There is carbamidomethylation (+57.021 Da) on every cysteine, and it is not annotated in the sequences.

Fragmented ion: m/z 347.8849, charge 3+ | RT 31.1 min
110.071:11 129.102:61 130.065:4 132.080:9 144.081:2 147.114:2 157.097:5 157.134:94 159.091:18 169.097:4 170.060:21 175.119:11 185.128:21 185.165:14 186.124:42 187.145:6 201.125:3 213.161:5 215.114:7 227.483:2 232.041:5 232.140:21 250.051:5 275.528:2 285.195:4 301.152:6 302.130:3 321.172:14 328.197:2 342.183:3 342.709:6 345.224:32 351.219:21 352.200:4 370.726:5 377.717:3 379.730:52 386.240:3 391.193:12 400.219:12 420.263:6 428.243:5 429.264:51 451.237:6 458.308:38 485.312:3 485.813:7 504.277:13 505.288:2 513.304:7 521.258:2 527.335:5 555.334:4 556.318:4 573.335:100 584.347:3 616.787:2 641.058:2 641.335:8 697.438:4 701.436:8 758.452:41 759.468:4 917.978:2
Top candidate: ALVGKDLLGR (99%)
Modifications: none
Formula: C46H84N14O13
Matched intensity: 75%
Protein: Thyroglobulin (TG, P01266)
Order not fixed by the main ion series: A1-L2
Ions assigned: 129.102 is internal VG-CO, 157.097 is internal VG, 157.134 is a2, 175.119 is y1, 185.128 is b2, 185.165 is internal LV-CO, 186.124 is internal GK, 213.161 is internal LV, 215.114 is y2-NH3, 232.140 is y2, 285.195 is internal VGK, 301.152 is internal GKD, 328.197 is y3-NH3, 342.709 is y6-NH3^2, 345.224 is y3, 351.219 is y6^2, 370.726 is y7-H2O^2, 379.730 is y7^2, 400.219 is internal VGKD, 420.263 is y8-H2O^2, 429.264 is y8^2, 458.308 is y4, 573.335 is y5, 701.436 is y6, 758.452 is y7

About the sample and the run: The material is from Homo sapiens. Digest: trypsin. The fragments were produced by HCD.